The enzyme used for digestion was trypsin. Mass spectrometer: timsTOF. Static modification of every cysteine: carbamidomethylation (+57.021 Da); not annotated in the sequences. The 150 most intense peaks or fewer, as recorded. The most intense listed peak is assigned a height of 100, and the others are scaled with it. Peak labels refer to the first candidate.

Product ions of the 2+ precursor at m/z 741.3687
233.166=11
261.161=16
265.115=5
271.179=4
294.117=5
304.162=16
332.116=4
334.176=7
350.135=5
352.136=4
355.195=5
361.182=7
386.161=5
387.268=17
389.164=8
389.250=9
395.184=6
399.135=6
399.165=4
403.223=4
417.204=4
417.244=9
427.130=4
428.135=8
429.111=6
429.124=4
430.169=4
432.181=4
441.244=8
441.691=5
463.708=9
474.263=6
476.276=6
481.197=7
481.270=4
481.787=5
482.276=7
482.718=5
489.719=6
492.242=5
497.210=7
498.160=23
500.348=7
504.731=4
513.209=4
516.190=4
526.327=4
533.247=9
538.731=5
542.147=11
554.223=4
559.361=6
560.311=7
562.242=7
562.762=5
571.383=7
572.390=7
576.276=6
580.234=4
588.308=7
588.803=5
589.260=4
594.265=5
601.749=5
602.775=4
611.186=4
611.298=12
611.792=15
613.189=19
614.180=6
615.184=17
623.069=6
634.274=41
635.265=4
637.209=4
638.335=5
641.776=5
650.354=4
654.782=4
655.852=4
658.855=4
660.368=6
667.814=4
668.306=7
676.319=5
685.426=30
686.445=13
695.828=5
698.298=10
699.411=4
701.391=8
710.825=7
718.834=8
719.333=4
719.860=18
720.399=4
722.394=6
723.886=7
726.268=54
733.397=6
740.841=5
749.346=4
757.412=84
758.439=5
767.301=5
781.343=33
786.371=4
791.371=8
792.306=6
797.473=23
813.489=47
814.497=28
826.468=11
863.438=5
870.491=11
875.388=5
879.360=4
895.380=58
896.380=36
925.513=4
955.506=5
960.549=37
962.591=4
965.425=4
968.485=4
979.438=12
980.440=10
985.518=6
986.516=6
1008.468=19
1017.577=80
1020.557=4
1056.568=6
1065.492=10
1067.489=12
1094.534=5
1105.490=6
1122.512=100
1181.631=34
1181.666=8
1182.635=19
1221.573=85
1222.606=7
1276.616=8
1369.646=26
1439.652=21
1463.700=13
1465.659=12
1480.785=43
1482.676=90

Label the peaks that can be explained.
233.166,a2
261.161,b2
304.162,y2
361.182,int(FVGG)
389.250,a4
417.244,b4
474.263,b5
504.731,y8^2
533.247,y9^2
602.775,y11-NH3^2
611.298,y11^2
634.274,y5
676.319,y12-NH3^2
701.391,b7
781.343,y6
895.380,y7
896.380,y7+i
1008.468,y8
1065.492,y9
1105.490,y10-NH3
1122.512,y10
1221.573,y11

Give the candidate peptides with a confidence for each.
LFVGGLNFNTDER
Reliability: 99%
Likely interfering peptide: LGEYGFQNALIVR (2+), giving y3 387.268, y6 685.426, y7 813.489, y8 960.549, b9 980.440, y9 1017.577